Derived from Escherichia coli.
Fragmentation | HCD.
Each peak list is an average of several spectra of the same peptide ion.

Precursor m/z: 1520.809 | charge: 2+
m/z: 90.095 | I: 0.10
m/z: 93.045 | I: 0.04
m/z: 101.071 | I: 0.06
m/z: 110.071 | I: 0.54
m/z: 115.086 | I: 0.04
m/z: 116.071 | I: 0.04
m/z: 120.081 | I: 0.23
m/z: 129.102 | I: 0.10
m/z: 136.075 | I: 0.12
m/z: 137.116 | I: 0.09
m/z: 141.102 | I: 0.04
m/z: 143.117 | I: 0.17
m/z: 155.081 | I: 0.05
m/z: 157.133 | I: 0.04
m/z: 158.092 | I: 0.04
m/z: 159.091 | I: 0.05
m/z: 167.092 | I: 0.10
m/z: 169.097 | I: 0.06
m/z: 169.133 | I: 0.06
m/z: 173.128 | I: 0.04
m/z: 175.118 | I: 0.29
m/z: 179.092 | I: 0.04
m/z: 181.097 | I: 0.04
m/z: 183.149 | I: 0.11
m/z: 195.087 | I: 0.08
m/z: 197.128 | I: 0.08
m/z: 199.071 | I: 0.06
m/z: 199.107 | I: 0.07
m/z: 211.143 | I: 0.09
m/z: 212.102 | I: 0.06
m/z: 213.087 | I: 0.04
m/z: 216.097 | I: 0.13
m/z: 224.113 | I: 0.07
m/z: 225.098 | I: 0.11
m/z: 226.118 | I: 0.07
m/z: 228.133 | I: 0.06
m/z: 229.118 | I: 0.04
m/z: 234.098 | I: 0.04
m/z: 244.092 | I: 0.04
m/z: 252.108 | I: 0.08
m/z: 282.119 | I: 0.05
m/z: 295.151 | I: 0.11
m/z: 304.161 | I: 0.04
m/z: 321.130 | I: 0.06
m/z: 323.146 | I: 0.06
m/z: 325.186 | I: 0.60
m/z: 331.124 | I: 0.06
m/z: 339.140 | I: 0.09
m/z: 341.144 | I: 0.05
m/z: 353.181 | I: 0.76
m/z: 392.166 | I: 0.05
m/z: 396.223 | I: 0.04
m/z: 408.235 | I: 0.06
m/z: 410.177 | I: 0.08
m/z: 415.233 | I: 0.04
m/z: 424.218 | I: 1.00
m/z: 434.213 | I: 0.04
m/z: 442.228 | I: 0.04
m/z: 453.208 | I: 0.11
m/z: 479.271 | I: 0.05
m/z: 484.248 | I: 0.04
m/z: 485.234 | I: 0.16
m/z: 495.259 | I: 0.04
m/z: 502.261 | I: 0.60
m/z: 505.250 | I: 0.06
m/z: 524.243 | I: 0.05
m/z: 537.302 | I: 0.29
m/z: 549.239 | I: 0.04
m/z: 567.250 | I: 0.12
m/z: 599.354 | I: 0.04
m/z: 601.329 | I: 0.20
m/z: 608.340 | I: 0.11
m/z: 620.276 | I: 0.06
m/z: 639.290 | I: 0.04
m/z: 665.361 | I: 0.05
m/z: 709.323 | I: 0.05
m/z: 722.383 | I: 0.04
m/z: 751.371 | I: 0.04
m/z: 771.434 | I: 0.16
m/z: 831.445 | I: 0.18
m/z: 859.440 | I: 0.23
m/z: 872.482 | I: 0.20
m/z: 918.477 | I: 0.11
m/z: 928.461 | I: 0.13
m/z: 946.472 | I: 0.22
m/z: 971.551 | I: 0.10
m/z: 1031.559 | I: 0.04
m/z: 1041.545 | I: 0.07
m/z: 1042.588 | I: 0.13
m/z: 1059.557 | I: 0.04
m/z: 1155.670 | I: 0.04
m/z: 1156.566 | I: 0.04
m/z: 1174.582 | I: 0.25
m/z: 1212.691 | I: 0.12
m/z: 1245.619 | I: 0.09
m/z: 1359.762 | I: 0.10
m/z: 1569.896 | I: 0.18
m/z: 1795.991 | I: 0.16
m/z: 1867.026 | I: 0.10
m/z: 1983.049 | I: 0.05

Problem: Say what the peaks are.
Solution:
  175.118 y1 +R
  304.161 y2 +E
  502.261 y4 +PT
  601.329 y5 +V
  771.434 y7 +GI
  872.482 y8 +T
  971.551 y9 +V
  1042.588 y10 +A
  1155.670 y11 +L
  1212.691 y12 +G
  1359.762 y13 +F
  1569.896 y15 +PI
  1795.991 y17 +PE
  1867.026 y18 +A
  353.181 b4
  424.218 b5 +A
  537.302 b6 +L
  608.340 b7 +A
  665.361 b8 +G
  722.383 b9 +G
  859.440 b10 +H
  946.472 b11 +S
  1059.557 b12 +I
  1174.582 b13 +D
  1245.619 b14 +A
  158.092 y1-NH3
  484.248 y4-H2O
  485.234 y4-NH3
  928.461 b11-H2O
  1041.545 b12-H2O
  1156.566 b13-H2O
  155.081 a2
  212.102 a3
  325.186 a4
  396.223 a5
  831.445 a10
  918.477 a11
  1031.559 a12
  141.102 int AP-CO
  167.092 int GH-CO
  169.097 int AP
  169.133 int VP-CO
  181.097 int PT-H2O
  183.149 int PI-CO
  195.087 int GH
  197.128 int VP
  199.107 int PT
  211.143 int PI
  225.098 int HS
  229.118 int ID
  252.108 int GGH
  282.119 int GHS
  323.146 int AGGH
  339.140 int GGHS
  415.233 int PIFG
  453.208 int HSID
  599.354 int PIFGLA
  110.071 H immonium
  120.081 F immonium

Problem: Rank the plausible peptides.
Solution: Q[Gln->pyro-Glu]AGIALAGGHSIDAPEPIFGLAVTGIVPTER [99%]

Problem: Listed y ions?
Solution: y1, y2, y4, y5, y7, y8, y9, y10, y11, y12, y13, y15, y17 and y18.